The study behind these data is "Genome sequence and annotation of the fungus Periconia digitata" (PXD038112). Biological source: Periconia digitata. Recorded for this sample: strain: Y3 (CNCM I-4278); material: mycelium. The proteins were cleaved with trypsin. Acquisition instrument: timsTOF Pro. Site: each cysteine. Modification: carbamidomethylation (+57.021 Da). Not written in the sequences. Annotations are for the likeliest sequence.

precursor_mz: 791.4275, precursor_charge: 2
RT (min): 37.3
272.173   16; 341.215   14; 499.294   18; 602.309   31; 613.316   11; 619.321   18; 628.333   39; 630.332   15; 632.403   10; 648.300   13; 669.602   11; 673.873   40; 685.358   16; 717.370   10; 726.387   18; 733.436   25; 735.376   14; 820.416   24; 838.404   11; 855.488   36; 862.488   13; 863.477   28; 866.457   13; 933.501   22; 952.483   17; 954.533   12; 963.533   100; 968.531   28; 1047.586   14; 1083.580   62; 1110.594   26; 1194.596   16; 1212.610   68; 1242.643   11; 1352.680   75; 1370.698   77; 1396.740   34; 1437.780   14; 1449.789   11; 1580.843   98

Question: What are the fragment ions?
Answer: b3 = 341.22, b5-17 = 602.31, b5 = 619.32, y6 = 632.40, y12^2+ = 685.36, y13-17^2+ = 726.39, y7 = 733.44, y8 = 862.49, y9 = 963.53, y10 = 1110.59, y12-17 = 1352.68

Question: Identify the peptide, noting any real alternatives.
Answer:
#1 LVQMFTETLTAISK, probability 0.99
Likely co-fragmented peptide: ALALEDLNLENLPR, charge 2, m/z 790.93; its peaks: y4 = 499.29, b6 = 613.32, y5 = 628.33, y9 = 1083.58, y10 = 1212.61, y12 = 1396.74